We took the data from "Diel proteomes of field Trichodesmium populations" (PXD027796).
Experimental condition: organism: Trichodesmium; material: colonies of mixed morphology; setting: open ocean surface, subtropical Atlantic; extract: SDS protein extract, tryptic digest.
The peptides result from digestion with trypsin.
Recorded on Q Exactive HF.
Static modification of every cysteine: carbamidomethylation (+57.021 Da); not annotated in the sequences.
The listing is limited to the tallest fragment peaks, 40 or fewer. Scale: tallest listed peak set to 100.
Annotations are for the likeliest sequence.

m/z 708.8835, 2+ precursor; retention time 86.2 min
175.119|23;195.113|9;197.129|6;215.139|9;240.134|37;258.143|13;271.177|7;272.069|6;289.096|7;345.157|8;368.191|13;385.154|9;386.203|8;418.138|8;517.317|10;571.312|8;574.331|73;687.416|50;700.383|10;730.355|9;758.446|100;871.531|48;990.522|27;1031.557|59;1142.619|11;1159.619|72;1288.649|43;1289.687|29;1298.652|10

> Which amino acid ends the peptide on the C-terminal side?
That is arginine (R).

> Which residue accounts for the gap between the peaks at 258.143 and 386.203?
The residue mass of glutamine (Q) is 128.059, which matches the gap of 128.060.

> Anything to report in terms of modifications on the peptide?
No modifications to list.

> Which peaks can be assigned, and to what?
175.12  y1
517.32  y4
574.33  y5
687.42  y6
758.45  y7
871.53  y8
1031.56  y9
1159.62  y10
1288.65  y11
258.14  b2
386.20  b3
730.36  b6
271.18  y2-NH3
1142.62  y10-NH3
571.31  y10-H2O²⁺
240.13  b2-H2O
368.19  b3-H2O
700.38  parent-NH3²⁺
289.10  internal QC
345.16  internal CLA
418.14  internal EQC

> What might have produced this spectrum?
1. KEQCLALGTQLR [0.99]

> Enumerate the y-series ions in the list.
y1, y4, y5, y6, y7, y8, y9, y10 and y11.

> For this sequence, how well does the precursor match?
The calculated value is m/z 708.8850, and the resulting error is -2.1 ppm.

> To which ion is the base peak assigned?
For m/z 758.446, the assignment is y7: the last 7 residues (ALGTQLR), charge 1+.

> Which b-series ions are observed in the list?
b2, b3 and b6.